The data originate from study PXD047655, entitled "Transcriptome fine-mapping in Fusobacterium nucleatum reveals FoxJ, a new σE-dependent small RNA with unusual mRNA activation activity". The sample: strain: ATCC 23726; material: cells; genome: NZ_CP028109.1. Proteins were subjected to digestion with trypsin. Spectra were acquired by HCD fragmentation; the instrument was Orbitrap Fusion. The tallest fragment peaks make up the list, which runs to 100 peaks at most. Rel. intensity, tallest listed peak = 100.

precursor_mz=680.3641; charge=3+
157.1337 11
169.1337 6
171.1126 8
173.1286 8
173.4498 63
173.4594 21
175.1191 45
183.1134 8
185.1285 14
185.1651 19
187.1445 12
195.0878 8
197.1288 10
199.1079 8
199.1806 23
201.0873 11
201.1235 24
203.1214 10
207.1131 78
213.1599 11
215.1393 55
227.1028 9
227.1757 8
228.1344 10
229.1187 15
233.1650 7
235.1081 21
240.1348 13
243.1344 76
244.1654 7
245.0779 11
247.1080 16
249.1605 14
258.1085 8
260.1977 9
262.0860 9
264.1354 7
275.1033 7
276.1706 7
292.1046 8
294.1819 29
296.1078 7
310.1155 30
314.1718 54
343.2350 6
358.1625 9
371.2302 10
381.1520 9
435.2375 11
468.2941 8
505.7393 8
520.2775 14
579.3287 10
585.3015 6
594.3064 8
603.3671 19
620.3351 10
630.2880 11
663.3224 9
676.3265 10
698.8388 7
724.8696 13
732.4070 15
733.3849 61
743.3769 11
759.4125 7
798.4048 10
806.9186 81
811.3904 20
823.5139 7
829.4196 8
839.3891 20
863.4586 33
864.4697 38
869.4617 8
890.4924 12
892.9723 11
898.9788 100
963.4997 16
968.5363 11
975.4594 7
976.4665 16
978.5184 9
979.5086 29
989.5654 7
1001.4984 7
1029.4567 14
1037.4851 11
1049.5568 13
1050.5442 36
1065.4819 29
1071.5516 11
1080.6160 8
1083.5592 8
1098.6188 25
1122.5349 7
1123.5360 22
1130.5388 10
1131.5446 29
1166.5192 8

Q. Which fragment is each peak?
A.
y1: 175.1191
a2: 215.1393
b2: 243.1344
b3: 314.1718
y7^2: 435.2375
y5: 603.3671
y10^2: 620.3351
y12-17^2: 724.8696
y6: 732.4070
y12^2: 733.3849
y13-17^2: 798.4048
y13^2: 806.9186
b14-17^2: 811.3904
y14^2: 863.4586
y7: 869.4617
y15^2: 898.9788
y16^2: 963.4997
y8: 968.5363
b9: 1071.5516
y9: 1083.5592

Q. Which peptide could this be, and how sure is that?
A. LEAIFPERDVHEMALIR
Conf.: 99%

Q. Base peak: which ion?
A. The identity of the m/z 898.9788 peak is y15^2: the last 15 residues (AIFPERDVHEMALIR), charge 2+.

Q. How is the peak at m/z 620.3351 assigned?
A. m/z 620.3351 is identified as y10^2, representing the last 10 residues (RDVHEMALIR), charge 2+.

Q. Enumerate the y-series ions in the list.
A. y1, y5, y6, y7, y8, y9, y10, y12, y13, y14, y15 and y16.

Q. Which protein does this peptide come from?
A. Peptidase C26 (HMPREF0397_0372, D5RAY7), residues 87 to 103.